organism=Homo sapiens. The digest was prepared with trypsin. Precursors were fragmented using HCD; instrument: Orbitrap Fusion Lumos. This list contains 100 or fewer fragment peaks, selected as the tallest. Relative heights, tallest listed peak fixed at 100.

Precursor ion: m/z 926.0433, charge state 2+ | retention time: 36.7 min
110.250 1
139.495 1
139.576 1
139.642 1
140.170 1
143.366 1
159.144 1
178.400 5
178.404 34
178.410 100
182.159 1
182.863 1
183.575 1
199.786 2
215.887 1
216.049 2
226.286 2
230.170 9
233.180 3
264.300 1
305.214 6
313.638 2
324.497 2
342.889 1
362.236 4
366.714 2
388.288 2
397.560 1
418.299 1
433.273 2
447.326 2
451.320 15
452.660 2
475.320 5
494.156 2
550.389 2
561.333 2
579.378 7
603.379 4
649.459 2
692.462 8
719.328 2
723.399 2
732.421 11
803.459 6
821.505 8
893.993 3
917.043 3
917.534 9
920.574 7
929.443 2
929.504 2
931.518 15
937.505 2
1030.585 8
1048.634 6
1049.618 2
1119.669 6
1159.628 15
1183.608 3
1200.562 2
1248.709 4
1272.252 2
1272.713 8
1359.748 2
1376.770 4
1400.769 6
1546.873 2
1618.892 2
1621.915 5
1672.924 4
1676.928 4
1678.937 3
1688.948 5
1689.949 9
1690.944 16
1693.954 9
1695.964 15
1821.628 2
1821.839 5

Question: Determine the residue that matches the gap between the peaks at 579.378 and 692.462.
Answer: The distance between the peaks is 113.084, which fits the residue mass of leucine or isoleucine (L/I), 113.084.

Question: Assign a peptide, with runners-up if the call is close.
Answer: (+304.21)-GIQEAQVELQK(+304.21) (0.99)

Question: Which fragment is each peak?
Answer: 451.32: y1+; 1159.63: b8+; 931.52: b6+; 732.42: b4+; 917.53: precursor-NH3++; 1030.59: b7+; 821.51: y4+; 1272.71: b9+; 692.46: y3+; 579.38: y2+; 920.57: y5+; 1119.67: y7+; 803.46: b5+; 305.21: whole tag; 1400.77: b10+; 1048.63: y6+; 475.32: b2+; 362.24: b1+; 603.38: b3+; 1248.71: y8+; 1376.77: y9+; 917.04: precursor-H2O++; 1359.75: y9-NH3+; 447.33: a2+

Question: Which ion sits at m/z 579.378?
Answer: What appears at m/z 579.378 is y2+, namely the last 2 residues (QK), charge 1+.

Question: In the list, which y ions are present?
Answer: y1, y2, y3, y4, y5, y6, y7, y8 and y9.

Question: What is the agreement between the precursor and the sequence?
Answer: With a calculated m/z of 926.0452, the error comes to -2.1 ppm.

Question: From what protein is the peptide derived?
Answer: Pyridoxal-dependent decarboxylase domain-containing protein 1 (PDXDC1, Q6P996), residues 616 to 626.